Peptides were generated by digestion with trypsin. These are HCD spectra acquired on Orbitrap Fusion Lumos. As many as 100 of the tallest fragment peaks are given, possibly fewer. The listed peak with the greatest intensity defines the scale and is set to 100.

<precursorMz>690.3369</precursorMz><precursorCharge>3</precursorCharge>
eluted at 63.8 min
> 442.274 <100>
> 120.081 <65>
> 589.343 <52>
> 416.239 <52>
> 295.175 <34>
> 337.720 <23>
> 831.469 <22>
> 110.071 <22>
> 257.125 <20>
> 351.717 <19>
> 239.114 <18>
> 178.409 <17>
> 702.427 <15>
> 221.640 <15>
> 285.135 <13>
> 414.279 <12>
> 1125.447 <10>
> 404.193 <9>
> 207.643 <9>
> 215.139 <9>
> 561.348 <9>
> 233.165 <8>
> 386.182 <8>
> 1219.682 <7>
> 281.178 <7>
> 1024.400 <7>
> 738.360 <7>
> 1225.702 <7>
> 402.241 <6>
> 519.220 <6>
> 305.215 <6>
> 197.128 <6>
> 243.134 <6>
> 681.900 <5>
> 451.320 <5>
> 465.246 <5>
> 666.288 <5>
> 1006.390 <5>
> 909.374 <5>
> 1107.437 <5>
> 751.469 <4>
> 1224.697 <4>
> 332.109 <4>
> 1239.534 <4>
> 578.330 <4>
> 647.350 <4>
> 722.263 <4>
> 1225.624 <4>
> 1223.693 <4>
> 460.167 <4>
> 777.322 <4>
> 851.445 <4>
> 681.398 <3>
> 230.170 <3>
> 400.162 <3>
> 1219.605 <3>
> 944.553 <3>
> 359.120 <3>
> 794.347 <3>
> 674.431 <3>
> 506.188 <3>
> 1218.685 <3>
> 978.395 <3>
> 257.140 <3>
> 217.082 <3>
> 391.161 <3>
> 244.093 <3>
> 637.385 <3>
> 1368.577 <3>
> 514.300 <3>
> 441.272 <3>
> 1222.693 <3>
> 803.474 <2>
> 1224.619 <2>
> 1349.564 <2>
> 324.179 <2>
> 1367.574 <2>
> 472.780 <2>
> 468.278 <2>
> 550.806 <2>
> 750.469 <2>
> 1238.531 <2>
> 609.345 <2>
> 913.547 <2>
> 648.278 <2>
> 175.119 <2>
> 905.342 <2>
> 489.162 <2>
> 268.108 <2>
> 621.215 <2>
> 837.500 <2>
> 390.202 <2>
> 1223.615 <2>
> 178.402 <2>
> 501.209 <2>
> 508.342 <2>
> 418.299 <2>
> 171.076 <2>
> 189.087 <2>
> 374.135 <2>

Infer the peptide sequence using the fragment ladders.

For the precursor at m/z 690.3369 in charge state 3+, the neutral mass is 2067.989 Da.

Take water plus a proton (19.018) as the start and read the y series from the C-terminus:
y2 257.125: +238.107 = possibly H + T
y3 404.193: +147.068 = F
y4 519.220: +115.027 = D
y5 666.288: +147.068 = F
y6 794.347: +128.059 = Q
y7 909.374: +115.027 = D
y8 1024.400: +115.026 = D
y9 1125.447: +101.047 = T
y10 1238.531: +113.084 = L/I
y11 1367.574: +129.043 = E
MH+ exceeds the last y ion by 701.42, corresponding to a gap, not read here

With a proton (1.007) as the starting point, the b ladder from the N-terminus reads:
b1 442.274: +441.267 = H with the terminal +304.21
b2 589.343: +147.069 = F
b3 702.427: +113.084 = L/I
b4 831.469: +129.042 = E
b5 944.553: +113.084 = L/I

Together the steps give [TMTpro]-HFLELTDDQFDF<gap 238.107>, with each open stretch written as its mass. Any L could be I.

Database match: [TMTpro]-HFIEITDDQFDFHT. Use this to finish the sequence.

The gap of 238.107 is HT, calculated 238.107.
The peptide's calculated mass is 2067.986 Da.

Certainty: 99%
Annotation: 442.274 -> b1, 120.081 -> imm F, 589.343 -> b2, 416.239 -> b4(2+), 295.175 -> b2(2+), 831.469 -> b4, 110.071 -> imm H, 257.125 -> y2, 351.717 -> b3(2+), 239.114 -> y2-H2O, 702.427 -> b3, 221.640 -> b1(2+), 285.135 -> int(FH), 414.279 -> a1, 1125.447 -> y9, 404.193 -> y3, 215.139 -> int(IT), 561.348 -> a2, 386.182 -> y3-H2O, 1024.400 -> y8, 519.220 -> y4, 305.215 -> whole tag, 197.128 -> int(IT-H2O), 243.134 -> int(IE), 666.288 -> y5, 1006.390 -> y8-H2O, 909.374 -> y7, 1107.437 -> y9-H2O, 332.109 -> int(TDD), 460.167 -> int(TDDQ), 777.322 -> y6-NH3, 400.162 -> int(DFH), 944.553 -> b5, 359.120 -> int(DDQ), 794.347 -> y6, 674.431 -> a3, 506.188 -> int(DDQF), 257.140 -> int(FH-CO), 217.082 -> int(TD), 391.161 -> int(DQF), 244.093 -> int(DQ), 1368.577 -> y11+i, 514.300 -> b6-H2O(2+), 803.474 -> a4, 1349.564 -> y11-H2O, 1367.574 -> y11, 472.780 -> b5(2+), 1238.531 -> y10, 648.278 -> y5-H2O, 390.202 -> int(FIE), 501.209 -> y4-H2O, 189.087 -> int(TD-CO)